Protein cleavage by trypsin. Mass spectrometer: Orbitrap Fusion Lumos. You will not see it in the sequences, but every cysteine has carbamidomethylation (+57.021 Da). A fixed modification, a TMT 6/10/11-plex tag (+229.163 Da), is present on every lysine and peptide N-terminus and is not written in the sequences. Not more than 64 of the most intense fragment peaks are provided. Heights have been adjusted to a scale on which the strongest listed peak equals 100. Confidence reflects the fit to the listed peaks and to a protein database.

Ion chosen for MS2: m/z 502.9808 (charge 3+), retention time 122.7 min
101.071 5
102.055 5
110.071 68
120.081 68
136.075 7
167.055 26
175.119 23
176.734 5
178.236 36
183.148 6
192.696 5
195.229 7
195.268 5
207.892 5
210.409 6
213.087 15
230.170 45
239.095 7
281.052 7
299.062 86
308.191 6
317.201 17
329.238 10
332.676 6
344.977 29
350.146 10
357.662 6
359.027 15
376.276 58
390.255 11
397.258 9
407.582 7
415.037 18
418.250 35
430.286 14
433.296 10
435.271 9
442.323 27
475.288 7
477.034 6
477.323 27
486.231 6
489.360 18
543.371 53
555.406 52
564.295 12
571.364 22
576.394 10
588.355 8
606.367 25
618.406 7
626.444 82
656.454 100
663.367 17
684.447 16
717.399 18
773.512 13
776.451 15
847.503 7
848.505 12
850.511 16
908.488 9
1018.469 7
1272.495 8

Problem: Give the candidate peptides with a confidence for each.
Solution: VLLAFQETK (99%)

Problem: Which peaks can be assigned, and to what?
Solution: imm(Q) at 101.071; imm(E) at 102.055; imm(F) at 120.081; whole tag at 230.170; b1 at 329.238; y1 at 376.276; b2 at 442.323; y2 at 477.323; b3 at 555.406; y3-H2O at 588.355; y3 at 606.367; b4 at 626.444; y4-NH3 at 717.399; b5 at 773.512

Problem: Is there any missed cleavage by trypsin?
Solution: The peptide contains none.

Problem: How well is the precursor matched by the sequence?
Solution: Against the calculated m/z of 502.9814, the error is -1.2 ppm.

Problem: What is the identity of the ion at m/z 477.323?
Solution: Identity of m/z 477.323: y2 - the last 2 residues (TK), charge 1+.

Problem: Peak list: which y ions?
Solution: y1, y2 and y3.